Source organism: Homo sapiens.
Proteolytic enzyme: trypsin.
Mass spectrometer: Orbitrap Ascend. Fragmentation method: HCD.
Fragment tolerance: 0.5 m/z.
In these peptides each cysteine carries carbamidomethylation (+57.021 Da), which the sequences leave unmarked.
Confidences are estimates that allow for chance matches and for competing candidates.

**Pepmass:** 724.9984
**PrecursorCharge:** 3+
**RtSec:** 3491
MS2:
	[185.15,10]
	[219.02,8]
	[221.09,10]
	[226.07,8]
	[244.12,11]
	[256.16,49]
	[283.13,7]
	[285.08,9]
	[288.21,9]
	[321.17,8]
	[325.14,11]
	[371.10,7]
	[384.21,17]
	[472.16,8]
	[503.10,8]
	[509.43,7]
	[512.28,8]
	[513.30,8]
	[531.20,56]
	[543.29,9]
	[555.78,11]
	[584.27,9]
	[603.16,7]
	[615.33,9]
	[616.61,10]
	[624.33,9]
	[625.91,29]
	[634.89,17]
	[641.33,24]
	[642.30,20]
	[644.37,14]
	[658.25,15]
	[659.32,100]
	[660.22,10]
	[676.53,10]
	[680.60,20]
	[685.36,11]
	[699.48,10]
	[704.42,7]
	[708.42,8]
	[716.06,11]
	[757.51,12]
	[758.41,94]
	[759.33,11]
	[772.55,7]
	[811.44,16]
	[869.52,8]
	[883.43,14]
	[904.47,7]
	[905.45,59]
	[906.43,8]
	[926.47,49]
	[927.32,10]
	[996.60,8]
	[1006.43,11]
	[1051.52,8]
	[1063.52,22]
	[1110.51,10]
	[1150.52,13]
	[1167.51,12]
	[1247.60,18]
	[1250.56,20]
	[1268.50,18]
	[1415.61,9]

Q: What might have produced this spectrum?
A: GPQLFHMDPSGTFVQCDAR(+10.01) (99%)

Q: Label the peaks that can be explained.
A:
185.15 y1 +R(+10.01)
256.16 y2 +A
371.10 y3 +D
531.20 y4 +C
659.32 y5 +Q
758.41 y6 +V
905.45 y7 +F
1006.43 y8 +T
1063.52 y9 +G
1150.52 y10 +S
1247.60 y11 +P
624.33 y11++
283.13 b3 +GPQ
543.29 b5 +LF
811.44 b7 +HM
926.47 b8 +D
512.28 b9++ +P
1110.51 b10 +S
555.78 b10++
1167.51 b11 +G
584.27 b11++
1268.50 b12 +T
634.89 b12++
1415.61 b13 +F
708.42 b13++
513.30 y4-H2O
641.33 y5-H2O
615.33 y11-H2O++
1250.56 b12-H2O
625.91 b12-H2O++
699.48 b13-H2O++
660.22 y5 13C
759.33 y6 13C
906.43 y7 13C
927.32 b8 13C

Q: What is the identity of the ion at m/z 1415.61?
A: The identity of the m/z 1415.61 peak is b13: the first 13 residues (GPQLFHMDPSGTF), charge 1+.

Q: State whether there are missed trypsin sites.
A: Missed sites: 0.